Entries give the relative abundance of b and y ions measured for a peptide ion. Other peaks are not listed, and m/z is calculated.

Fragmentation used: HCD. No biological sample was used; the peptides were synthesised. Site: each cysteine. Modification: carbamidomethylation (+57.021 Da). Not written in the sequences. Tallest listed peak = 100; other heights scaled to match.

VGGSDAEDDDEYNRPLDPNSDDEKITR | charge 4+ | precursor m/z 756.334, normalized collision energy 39
- 157.097;42 b2
- 175.119;35 y1
- 214.119;19 b3
- 259.176;3 y4^2
- 276.167;23 y2
- 301.151;5 b4
- 323.698;3 y5^2
- 381.211;5 y6^2
- 389.251;31 y3
- 416.178;6 b5
- 438.725;3 y7^2
- 517.346;37 y4
- 539.262;6 y9^2
- 587.789;25 y10^2
- 646.388;47 y5
- 750.370;3 y13^2
- 761.415;40 y6
- 828.421;6 y14^2
- 876.442;16 y7
- 885.442;12 y15^2
- 963.474;29 y8
- 966.974;15 y16^2
- 1031.495;18 y17^2
- 1077.517;15 y9
- 1089.009;12 y18^2
- 1146.522;10 y19^2
- 1174.570;100 y10
- 1204.036;14 y20^2
- 1268.557;5 y21^2
- 1289.597;6 y11
- 1499.734;6 y13

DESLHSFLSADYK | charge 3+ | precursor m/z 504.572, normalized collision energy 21
- 147.113;1 y1
- 245.077;25 b2
- 248.624;1 y4^2
- 291.630;1 b5^2
- 292.140;5 y5^2
- 310.176;15 y2
- 332.109;2 b3
- 335.146;1 b6^2
- 348.682;3 y6^2
- 408.680;3 b7^2
- 422.216;1 y7^2
- 425.203;3 y3
- 465.222;4 b8^2
- 465.732;3 y8^2
- 508.738;2 b9^2
- 534.261;9 y9^2
- 582.252;1 b5
- 583.272;30 y5
- 590.803;7 y10^2
- 601.770;2 b11^2
- 634.320;100 y11^2
- 669.284;1 b6
- 683.302;1 b12^2
- 696.356;8 y6
- 698.841;3 y12^2
- 816.352;9 b7
- 843.425;2 y7
- 929.436;4 b8
- 930.457;5 y8
- 1016.468;1 b9

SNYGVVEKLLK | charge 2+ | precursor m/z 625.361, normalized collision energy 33
- 147.113;21 y1
- 202.082;100 b2
- 260.197;12 y2
- 365.146;11 b3
- 365.247;2 y6^2
- 373.281;11 y3
- 414.781;3 y7^2
- 422.167;13 b4
- 443.292;6 y8^2
- 501.376;14 y4
- 521.235;6 b5
- 524.824;26 y9^2
- 581.845;5 y10^2
- 620.304;2 b6
- 630.419;20 y5
- 729.487;51 y6
- 749.346;2 b7
- 828.555;16 y7
- 877.441;2 b8
- 885.577;60 y8
- 990.525;7 b9
- 1048.640;24 y9
- 1103.609;4 b10
- 1162.683;1 y10

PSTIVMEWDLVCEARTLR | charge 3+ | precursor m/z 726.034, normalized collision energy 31
- 175.119;12 y1
- 185.092;19 b2
- 286.140;26 b3
- 288.203;2 y2
- 308.698;2 y5^2
- 389.251;1 y3
- 399.224;20 b4
- 453.235;1 y7^2
- 498.292;11 b5
- 502.769;2 y8^2
- 559.311;28 y9^2
- 616.389;2 y5
- 616.824;6 y10^2
- 629.333;2 b6
- 709.864;25 y11^2
- 758.375;1 b7
- 774.385;34 y12^2
- 839.906;87 y13^2
- 889.440;100 y14^2
- 905.462;2 y7
- 945.982;30 y15^2
- 996.506;38 y16^2
- 1040.022;46 y17^2

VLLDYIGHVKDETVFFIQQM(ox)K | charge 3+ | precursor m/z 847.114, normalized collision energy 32
- 147.113;26 y1
- 213.160;100 b2
- 294.148;32 y2
- 422.207;17 y3
- 441.271;14 b4
- 550.265;28 y4
- 663.349;41 y5
- 717.418;8 b6
- 791.927;7 b14^2
- 810.418;42 y6
- 814.921;12 y13^2
- 865.462;7 b15^2
- 883.451;8 y14^2
- 911.499;9 b8
- 911.961;21 y15^2
- 957.486;48 y7
- 968.503;11 y16^2
- 1050.035;15 y17^2
- 1056.555;10 y8
- 1107.549;25 y18^2
- 1157.602;12 y9
- 1164.091;20 y19^2
- 1286.645;10 y10

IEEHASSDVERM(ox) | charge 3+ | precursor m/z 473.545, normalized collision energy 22
- 166.053;6 y1
- 226.102;2 y3^2
- 243.134;31 b2
- 255.121;4 b4^2
- 275.636;23 y4^2
- 290.640;11 b5^2
- 322.154;13 y2
- 333.150;8 y5^2
- 334.156;19 b6^2
- 372.177;1 b3
- 376.666;8 y6^2
- 377.672;6 b7^2
- 420.182;4 y7^2
- 435.185;55 b8^2
- 451.197;76 y3
- 455.700;4 y8^2
- 484.720;7 b9^2
- 509.235;7 b4
- 524.230;9 y9^2
- 549.241;2 b10^2
- 550.265;26 y4
- 588.751;49 y10^2
- 653.272;100 y11^2
- 665.292;12 y5
- 667.305;4 b6
- 752.324;9 y6
- 754.337;3 b7
- 839.356;6 y7
- 869.364;22 b8
- 910.393;3 y8
- 968.432;2 b9

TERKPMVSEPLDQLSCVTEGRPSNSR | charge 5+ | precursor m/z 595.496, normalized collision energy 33
- 175.119;3 y1
- 231.098;3 b2
- 232.117;4 y4^2
- 262.151;1 y2
- 353.515;1 b9^3
- 358.694;1 y6^2
- 385.866;1 b10^3
- 387.199;14 b3
- 387.204;14 y7^2
- 421.535;2 y11^3
- 421.731;2 b7^2
- 423.560;1 b11^3
- 450.546;1 y12^3
- 451.726;7 y8^2
- 461.903;1 b12^3
- 465.247;2 b8^2
- 502.249;36 y9^2
- 515.294;2 b4
- 529.769;25 b9^2
- 551.784;34 y10^2
- 560.279;9 y5
- 571.294;3 b15^3
- 578.295;18 b10^2
- 631.799;42 y11^2
- 634.837;17 b11^2
- 675.315;100 y12^2
- 692.350;27 b12^2
- 731.857;19 y13^2
- 743.387;2 b6
- 756.380;24 b13^2
- 795.886;4 y14^2
- 812.922;2 b14^2
- 842.455;4 b7
- 853.400;4 y15^2
- 856.438;1 b15^2
- 929.487;1 b8
- 1058.530;6 b9
- 1268.667;1 b11
- 1383.694;1 b12

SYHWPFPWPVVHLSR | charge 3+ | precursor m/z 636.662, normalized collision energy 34
- 175.119;10 y1
- 256.651;7 y4^2
- 262.151;4 y2
- 306.185;4 y5^2
- 336.150;3 b5^2
- 375.235;7 y3
- 388.162;39 b3
- 404.245;21 y7^2
- 409.685;3 b6^2
- 458.211;6 b7^2
- 497.285;2 y8^2
- 512.294;17 y4
- 545.811;5 y9^2
- 574.241;22 b4
- 611.362;24 y5
- 671.294;8 b5
- 710.431;14 y6
- 807.484;100 y7
- 818.362;23 b6
- 915.415;4 b7
- 993.563;6 y8
- 1090.616;11 y9
- 1101.494;4 b8
- 1237.684;2 y10
- 1334.737;2 y11

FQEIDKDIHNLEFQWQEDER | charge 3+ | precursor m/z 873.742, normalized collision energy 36
- 175.119;74 y1
- 276.134;84 b2
- 304.162;100 y2
- 405.177;31 b3
- 419.188;9 y3
- 620.801;13 b10^2
- 676.290;14 y5
- 862.369;56 y6
- 876.410;28 b7
- 990.428;29 y7
- 1137.496;66 y8
- 1266.539;43 y9
- 1379.623;17 y10
- 1493.666;38 y11

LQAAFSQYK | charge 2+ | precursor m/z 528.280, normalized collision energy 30
- 147.113;27 y1
- 242.150;61 b2
- 310.176;11 y2
- 313.187;20 b3
- 384.224;3 b4
- 438.235;7 y3
- 471.738;16 y8^2
- 525.267;19 y4
- 743.372;28 y6
- 814.409;100 y7
- 942.468;9 y8

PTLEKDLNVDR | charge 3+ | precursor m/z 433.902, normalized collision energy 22
- 175.119;6 y1
- 199.108;15 b2
- 290.146;5 y2
- 308.674;1 y5^2
- 312.192;1 b3
- 342.682;5 b6^2
- 366.188;1 y6^2
- 389.214;11 y3
- 399.224;6 b7^2
- 430.235;13 y7^2
- 441.234;3 b4
- 456.245;2 b8^2
- 494.757;14 y8^2
- 503.257;14 y4
- 551.299;77 y9^2
- 563.293;3 b10^2
- 569.329;2 b5
- 601.822;100 y10^2
- 616.341;6 y5
- 684.356;2 b6
- 731.368;8 y6
- 797.440;1 b7
- 859.463;3 y7
- 988.506;3 y8

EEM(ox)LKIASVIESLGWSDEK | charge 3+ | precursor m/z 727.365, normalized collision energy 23
- 147.113;3 y1
- 259.092;1 b2
- 276.155;4 y2
- 391.182;6 y3
- 406.128;1 b3
- 416.218;1 b7^2
- 417.703;2 y7^2
- 459.734;1 b8^2
- 461.219;3 y8^2
- 478.214;17 y4
- 509.268;12 b9^2
- 519.212;1 b4
- 525.741;4 y9^2
- 565.810;11 b10^2
- 582.283;11 y10^2
- 630.331;18 b11^2
- 631.817;2 y11^2
- 647.307;2 b5
- 664.294;22 y5
- 673.847;15 b12^2
- 675.333;2 y12^2
- 721.315;100 y6
- 730.389;2 b13^2
- 758.900;6 b14^2
- 760.391;2 b6
- 831.428;5 b7
- 831.441;5 y15^2
- 834.399;16 y7
- 851.940;2 b15^2
- 895.456;1 b16^2
- 918.460;4 b8
- 921.431;34 y8
- 961.501;2 y17^2
- 1017.529;21 b9
- 1050.474;27 y9
- 1130.613;5 b10
- 1163.558;8 y10
- 1259.655;2 b11
- 1346.687;1 b12